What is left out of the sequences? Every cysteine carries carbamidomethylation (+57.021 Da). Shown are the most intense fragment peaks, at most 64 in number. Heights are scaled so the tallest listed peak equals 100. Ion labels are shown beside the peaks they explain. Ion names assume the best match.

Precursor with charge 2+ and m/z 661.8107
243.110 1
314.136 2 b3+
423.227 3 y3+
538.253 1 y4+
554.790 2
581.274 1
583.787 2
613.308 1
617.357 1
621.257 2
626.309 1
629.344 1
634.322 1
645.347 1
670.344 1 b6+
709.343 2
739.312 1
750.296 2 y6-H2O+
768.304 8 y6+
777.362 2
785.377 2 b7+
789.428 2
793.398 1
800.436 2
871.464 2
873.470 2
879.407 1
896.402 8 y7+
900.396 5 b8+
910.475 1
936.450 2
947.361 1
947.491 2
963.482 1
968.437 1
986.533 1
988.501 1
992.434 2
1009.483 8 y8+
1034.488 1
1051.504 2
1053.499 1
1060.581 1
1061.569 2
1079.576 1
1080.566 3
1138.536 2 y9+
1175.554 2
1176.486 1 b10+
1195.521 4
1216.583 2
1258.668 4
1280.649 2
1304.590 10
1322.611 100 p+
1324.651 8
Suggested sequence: [+27.9949]-VGELKDDDFEK (fairly confident)
Modifications: formylation on the N-terminus
Chemical formula: C57H87N13O23
Theoretical neutral mass: 1321.6038 Da
Mass error: +2.3 ppm
Intensity explained: 62%
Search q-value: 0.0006
Protein match: Dual specificity mitogen-activated protein kinase kinase 1 (Map2k1, P31938)
Protein positions: 60-70
Species: Mus musculus
Neutral mass: 1321.607 Da

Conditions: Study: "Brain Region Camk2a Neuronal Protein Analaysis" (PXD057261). Sample species: Mus musculus. Conditions of this sample: extract: BONCAT-labelled protein enrichment (DBCO beads). Cleaved with trypsin. Tandem mass spectra were obtained on timsTOF Pro.